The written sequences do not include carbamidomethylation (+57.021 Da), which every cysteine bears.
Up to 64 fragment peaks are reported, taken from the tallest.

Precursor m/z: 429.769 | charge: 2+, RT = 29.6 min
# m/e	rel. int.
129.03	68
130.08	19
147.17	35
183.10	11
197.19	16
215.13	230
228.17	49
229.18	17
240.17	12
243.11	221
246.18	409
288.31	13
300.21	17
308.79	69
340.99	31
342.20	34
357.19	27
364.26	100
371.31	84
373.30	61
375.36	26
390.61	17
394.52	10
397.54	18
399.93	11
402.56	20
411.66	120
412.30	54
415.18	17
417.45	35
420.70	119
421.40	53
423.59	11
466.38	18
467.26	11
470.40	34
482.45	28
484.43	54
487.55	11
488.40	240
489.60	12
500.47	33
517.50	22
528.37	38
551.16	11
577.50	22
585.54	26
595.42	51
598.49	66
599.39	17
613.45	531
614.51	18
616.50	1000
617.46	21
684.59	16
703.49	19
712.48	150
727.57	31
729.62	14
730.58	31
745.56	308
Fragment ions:
616.50	y(5)
613.45	b(5)
246.18	y(2)
745.56	y(6)
488.40	y(4)
215.13	a(2)
243.11	b(2)
712.48	b(6)
420.70	precursor-H2O++
364.26	y(6)-H2O++
371.31	b(3)
308.79	y(5)++
598.49	y(5)-H2O
373.30	y(6)++
484.43	b(4)
595.42	b(5)-H2O
228.17	y(2)-H2O
147.17	y(1)
470.40	y(4)-H2O
727.57	y(6)-H2O
375.36	y(3)
617.46	y(5) 13C
614.51	b(5) 13C
599.39	y(5)-H2O 13C
489.60	y(4) 13C
Match: IEKIEVK (confidence 0.99)
Formula: C39H71N9O12; Matched intensity: 81%; Observed mass: 857.523 Da; Stretches of unproven order: none

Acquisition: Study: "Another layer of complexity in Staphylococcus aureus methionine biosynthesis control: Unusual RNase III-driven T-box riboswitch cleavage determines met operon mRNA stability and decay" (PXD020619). The analysed material came from Staphylococcus aureus subsp. aureus str. Newman. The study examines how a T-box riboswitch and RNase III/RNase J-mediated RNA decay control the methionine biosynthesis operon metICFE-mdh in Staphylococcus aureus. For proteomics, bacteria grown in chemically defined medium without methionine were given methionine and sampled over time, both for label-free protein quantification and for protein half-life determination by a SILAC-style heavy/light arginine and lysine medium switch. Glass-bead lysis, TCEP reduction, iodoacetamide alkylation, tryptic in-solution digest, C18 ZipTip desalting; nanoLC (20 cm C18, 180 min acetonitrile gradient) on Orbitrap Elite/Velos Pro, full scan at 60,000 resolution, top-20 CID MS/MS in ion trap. Proteins were digested with trypsin. How were the ions fragmented? By CID. Fragment tolerance: 0.5 m/z.